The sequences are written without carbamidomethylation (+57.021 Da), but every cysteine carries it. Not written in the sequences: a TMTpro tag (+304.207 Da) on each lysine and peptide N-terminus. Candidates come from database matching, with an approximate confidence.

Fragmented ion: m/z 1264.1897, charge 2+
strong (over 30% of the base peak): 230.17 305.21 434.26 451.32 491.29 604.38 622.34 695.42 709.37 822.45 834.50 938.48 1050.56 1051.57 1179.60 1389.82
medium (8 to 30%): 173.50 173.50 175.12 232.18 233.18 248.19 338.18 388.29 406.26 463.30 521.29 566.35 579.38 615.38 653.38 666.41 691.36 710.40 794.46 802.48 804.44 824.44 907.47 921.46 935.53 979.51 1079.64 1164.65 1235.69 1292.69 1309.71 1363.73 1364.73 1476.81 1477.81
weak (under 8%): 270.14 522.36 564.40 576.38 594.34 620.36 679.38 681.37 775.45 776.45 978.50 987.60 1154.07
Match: ESTSLLDELALINNGSDK
How sure: very high
PTMs: only the fixed ones
Chemical formula: C96[13C]14H185N23[15N]4O39
Theoretical neutral mass: 2526.3674 Da
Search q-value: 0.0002
Source protein: SEC14 domain and spectrin repeat-containing protein 1 (Sestd1, B5DFL9)
Species: Rattus norvegicus
Neutral mass: 2526.365 Da
Stretches of unproven order: none
Assigned peaks:
| m/z | ion |
|---|---|
| 451.32 | y1 |
| 566.35 | y2 |
| 653.38 | y3 |
| 710.40 | y4 |
| 824.44 | y5 |
| 938.48 | y6 |
| 1051.57 | y7 |
| 1164.65 | y8 |
| 1235.69 | y9 |
| 1477.81 | y11 |
| 434.26 | b1 |
| 521.29 | b2 |
| 622.34 | b3 |
| 709.37 | b4 |
| 822.45 | b5 |
| 935.53 | b6 |
| 1050.56 | b7 |
| 1179.60 | b8 |
| 1292.69 | b9 |
| 1363.73 | b10 |
| 1476.81 | b11 |
| 921.46 | y6-NH3 |
| 691.36 | b4-H2O |
| 804.44 | b5-H2O |
| 406.26 | a1 |
| 594.34 | a3 |
| 681.37 | a4 |
| 794.46 | a5 |
| 305.21 | cleaved tag |
| 1364.73 | b10 M+1 |
Probable co-eluting peptide: WLPTPATFPVYDPASGAK (2+), giving y2 522.36, y3 579.38, b2 604.38, y4 666.41, b4 802.48, y6 834.50

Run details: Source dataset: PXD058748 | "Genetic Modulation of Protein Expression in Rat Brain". The specimen is from Rattus norvegicus. Experimental condition: material: whole brain. Cleavage enzyme: trypsin. Instrument = Orbitrap Fusion; fragmentation = HCD.